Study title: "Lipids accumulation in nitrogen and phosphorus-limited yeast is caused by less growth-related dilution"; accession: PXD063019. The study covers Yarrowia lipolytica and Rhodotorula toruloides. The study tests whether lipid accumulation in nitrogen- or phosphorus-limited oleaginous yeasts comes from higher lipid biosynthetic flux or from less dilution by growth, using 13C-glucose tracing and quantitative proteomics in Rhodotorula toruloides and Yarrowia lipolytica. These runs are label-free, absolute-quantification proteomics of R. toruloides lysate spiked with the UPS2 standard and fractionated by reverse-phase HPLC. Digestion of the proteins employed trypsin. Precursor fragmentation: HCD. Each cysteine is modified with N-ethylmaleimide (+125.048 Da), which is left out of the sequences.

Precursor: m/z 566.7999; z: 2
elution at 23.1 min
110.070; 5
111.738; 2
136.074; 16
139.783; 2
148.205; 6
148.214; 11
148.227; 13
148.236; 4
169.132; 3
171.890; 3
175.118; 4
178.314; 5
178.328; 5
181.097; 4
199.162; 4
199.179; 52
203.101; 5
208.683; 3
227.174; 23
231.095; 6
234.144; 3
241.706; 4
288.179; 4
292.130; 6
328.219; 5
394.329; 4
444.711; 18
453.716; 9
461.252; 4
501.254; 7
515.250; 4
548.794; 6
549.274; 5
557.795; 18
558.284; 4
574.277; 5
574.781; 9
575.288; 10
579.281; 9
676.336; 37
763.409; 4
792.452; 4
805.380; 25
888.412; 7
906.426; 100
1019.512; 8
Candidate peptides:
1. LLTETNSQAR (99%)
Formula: C46H81N15O18
Mass error: -2.8 ppm
Share of listed intensity explained: 70%
Bonds covered: 7 of 9
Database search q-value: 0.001
Neutral mass: 1131.585 Da
Specificity: one end was not made by the enzyme
Fragment matches: y1 175.118, y4 461.252, y5 575.288, y6 676.336, y7 805.380, y8 906.426, y8^2 453.716, y9 1019.512, b2 227.174, b3 328.219, y8-H2O 888.412, y8-H2O^2 444.711, y9-H2O^2 501.254, a2 199.179, prec-H2O^2 557.795, prec-NH3^2 558.284, internal TE-CO 203.101, internal TE 231.095